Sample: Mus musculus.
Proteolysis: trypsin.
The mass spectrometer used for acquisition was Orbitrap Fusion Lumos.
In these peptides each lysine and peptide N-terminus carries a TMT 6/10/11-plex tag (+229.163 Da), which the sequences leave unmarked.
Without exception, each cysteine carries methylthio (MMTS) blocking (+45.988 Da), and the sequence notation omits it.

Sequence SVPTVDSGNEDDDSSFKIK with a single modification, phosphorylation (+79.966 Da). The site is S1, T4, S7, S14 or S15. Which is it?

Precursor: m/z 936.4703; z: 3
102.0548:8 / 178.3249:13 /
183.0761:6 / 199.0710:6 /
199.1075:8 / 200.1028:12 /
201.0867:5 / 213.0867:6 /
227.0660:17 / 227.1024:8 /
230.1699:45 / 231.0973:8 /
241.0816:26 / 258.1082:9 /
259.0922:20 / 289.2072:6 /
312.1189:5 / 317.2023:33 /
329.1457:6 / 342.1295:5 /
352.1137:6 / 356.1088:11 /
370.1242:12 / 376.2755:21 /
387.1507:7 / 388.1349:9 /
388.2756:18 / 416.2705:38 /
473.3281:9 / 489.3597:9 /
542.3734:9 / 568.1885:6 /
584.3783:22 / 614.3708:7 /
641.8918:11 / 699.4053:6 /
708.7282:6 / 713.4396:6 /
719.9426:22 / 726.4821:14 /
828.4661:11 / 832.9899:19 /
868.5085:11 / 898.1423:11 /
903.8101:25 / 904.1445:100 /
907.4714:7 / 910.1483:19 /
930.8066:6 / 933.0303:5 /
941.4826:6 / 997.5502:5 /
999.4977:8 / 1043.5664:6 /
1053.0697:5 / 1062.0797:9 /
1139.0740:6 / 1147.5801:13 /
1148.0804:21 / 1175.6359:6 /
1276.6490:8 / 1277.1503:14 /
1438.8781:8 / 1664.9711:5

The modification resides on S7; written in full, SVPTVDS[Phospho]GNEDDDSSFKIK. The ion evidence from b4 at 614.3708, b5 at 713.4396 and b6 at 828.4661 matches a modified S7 and not a modification on T4. For b1 at 317.2023, b2 at 416.2705 and b6 at 828.4661, S7 gives a match and placement on S1 gives none. Localization to S7 is in line with y6 2+ at 584.3783, y7 2+ at 641.8918 and y8 2+ at 699.4053; localization to S14 is not.

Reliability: 0.99
Explained peaks:
376.28: y1 +K
489.36: y2 +I
584.38: y6 2+
641.89: y7 2+ +D
699.41: y8 2+ +D
317.20: b1 +S
416.27: b2 +V
614.37: b4 +PT
713.44: b5 +V
828.47: b6 +D
941.48: y13-H3PO4 2+
1147.58: y17-H3PO4 2+
289.21: a1
388.28: a2
903.81: precursor-H3PO4 3+
102.05: immonium E
230.17: cleaved tag
1148.08: y17-H3PO4 2+ isotope